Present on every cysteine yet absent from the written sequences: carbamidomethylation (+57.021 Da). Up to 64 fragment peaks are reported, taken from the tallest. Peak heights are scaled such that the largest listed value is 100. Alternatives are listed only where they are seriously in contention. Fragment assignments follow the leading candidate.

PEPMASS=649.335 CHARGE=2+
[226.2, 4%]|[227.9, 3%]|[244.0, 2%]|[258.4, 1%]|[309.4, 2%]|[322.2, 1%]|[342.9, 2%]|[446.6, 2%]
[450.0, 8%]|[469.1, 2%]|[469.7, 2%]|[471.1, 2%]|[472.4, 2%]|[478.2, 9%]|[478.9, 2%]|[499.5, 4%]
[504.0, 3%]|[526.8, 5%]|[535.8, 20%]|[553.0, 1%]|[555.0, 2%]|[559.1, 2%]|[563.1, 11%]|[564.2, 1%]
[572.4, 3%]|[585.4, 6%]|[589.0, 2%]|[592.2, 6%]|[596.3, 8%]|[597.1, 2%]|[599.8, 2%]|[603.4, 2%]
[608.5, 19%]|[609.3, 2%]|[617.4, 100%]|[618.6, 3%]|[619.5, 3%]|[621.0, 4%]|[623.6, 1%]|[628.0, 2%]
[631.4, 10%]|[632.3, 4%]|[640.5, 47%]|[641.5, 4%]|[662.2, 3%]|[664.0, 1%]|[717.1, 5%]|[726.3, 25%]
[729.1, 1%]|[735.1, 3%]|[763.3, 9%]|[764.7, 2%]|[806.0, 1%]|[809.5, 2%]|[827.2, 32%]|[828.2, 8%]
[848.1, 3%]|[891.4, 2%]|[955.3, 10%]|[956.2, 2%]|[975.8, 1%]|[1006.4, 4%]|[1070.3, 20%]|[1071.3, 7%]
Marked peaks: 450.0 is y3+ +QM[Oxidation]R, 563.1 is y4+ +I, 726.3 is y5+ +Y, 827.2 is y6+ +T, 955.3 is y7+ +K, 478.2 is y7++, 1070.3 is y8+ +D, 535.8 is y8++, 592.2 is y9++ +I, 227.9 is b2+ +NI, 342.9 is b3+ +D, 471.1 is b4+ +K, 735.1 is b6+ +TY, 848.1 is b7+ +I, 717.1 is b6-H2O+, 640.5 is parent-H2O++, 564.2 is y4+ isotope, 828.2 is y6+ isotope, 956.2 is y7+ isotope, 1071.3 is y8+ isotope
Best candidate: NIDKTYIQM[Oxidation]R [firm, 99%]
PTMs: oxidation on M9; Chemical formula: C55H92N16O18S; Bonds covered: 7 of 9; Protein: tRNA uridine 5-carboxymethylaminomethyl modification enzyme MnmG (mnmG, A0A2T5IIG2); Species: Trichococcus patagoniensis

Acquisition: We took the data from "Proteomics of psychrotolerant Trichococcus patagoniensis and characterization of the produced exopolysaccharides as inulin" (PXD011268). Sample organism: Trichococcus patagoniensis. Experimental condition: strain: DSM 18806T; material: cells; treatment: growth at 0 °C; extract: French press lysate, in-gel tryptic digest; fraction: gel slice b. The protein sample was treated with trypsin for digestion. How were the spectra acquired? On LTQ Orbitrap, using CID. Fragments were measured at unit resolution, so match them within 0.5 m/z.